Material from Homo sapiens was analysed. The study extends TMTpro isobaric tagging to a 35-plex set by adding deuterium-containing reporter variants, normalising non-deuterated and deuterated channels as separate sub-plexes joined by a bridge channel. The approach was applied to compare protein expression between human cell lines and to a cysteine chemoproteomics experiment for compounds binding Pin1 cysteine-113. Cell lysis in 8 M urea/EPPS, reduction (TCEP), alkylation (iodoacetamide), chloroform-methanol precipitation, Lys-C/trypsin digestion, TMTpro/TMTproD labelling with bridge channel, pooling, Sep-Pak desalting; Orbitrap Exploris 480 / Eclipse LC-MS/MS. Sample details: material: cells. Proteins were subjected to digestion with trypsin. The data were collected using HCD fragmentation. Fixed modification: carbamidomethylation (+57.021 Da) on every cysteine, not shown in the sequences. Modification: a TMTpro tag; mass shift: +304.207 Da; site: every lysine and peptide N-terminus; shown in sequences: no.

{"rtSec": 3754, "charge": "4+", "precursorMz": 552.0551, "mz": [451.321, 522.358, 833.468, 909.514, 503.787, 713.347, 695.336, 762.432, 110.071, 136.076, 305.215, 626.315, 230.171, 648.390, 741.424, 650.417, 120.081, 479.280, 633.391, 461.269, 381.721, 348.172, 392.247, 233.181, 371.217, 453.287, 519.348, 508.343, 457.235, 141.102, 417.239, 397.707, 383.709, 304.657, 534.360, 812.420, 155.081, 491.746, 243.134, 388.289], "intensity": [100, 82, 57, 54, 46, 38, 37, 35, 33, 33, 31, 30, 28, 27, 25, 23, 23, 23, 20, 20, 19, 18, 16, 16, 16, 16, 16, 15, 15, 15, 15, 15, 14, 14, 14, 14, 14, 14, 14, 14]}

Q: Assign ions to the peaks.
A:
- y1, 451.32
- y2, 522.36
- y3, 650.42
- b1, 392.25
- b2, 479.28
- b3, 626.32
- b4, 713.35
- b5, 812.42
- y3-NH3, 633.39
- b2-H2O, 461.27
- b4-H2O, 695.34
- tag ion, 305.22

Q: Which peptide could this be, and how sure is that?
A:
1. SSM(ox)SVTSLEAELQAK | high

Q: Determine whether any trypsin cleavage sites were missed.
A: None present.

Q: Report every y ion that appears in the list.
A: y1, y2 and y3.